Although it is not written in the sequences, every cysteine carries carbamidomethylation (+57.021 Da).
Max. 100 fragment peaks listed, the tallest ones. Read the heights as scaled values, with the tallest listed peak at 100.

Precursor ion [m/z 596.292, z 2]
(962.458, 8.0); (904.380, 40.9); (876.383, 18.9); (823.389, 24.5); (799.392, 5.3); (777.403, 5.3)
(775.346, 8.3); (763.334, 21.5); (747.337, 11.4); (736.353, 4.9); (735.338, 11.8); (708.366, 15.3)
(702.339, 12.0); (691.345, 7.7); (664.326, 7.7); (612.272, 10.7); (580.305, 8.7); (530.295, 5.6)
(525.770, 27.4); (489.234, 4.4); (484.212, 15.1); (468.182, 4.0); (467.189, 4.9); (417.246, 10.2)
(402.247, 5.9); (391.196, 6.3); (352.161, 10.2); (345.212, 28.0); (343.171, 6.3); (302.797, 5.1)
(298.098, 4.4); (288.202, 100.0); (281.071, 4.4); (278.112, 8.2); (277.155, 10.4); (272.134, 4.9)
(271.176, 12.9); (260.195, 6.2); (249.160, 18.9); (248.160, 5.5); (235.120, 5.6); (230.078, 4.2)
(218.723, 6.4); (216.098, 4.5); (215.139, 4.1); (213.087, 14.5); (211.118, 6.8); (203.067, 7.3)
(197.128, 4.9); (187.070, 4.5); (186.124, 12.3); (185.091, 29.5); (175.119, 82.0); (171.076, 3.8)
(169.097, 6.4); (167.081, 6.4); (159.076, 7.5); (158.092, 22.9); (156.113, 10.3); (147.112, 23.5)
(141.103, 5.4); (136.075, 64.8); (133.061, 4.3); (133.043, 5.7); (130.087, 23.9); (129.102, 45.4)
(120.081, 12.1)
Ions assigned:
* 175.119 = y1
* 288.202 = y2
* 417.246 = y3
* 580.305 = y4
* 708.366 = y5
* 823.389 = y6
* 525.770 = y8 2+
* 213.087 = b2
* 484.212 = b4
* 612.272 = b5
* 904.380 = b7
* 158.092 = y1-NH3
* 271.176 = y2-NH3
* 691.345 = y5-NH3
* 962.458 = y7-NH3
* 352.161 = b3-NH3
* 467.189 = b4-NH3
* 185.091 = a2
* 876.383 = a7
* 272.134 = int RD
* 343.171 = int ARD
* 136.075 = Imm-Y
Ranked matches:
  (+26)-DARDQYEIR (strong, 90%)
PTMs: an acetaldehyde adduct on the N-terminus; Backbone bonds with an ion: 8 of 8; Protein match: Small ribosomal subunit protein uS10 (rpsJ, B4F1I3); Protein's organism: Proteus mirabilis

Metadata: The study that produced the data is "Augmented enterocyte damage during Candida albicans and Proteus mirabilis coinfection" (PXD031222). Species listed for the study: Candida albicans and Proteus mirabilis HI4320. Conditions of this sample: strain: HI4320; medium: KBM cell culture medium; treatment: none (unconditioned medium); time: 5 h. The enzyme used for digestion was trypsin. Spectrometer: Q Exactive HF.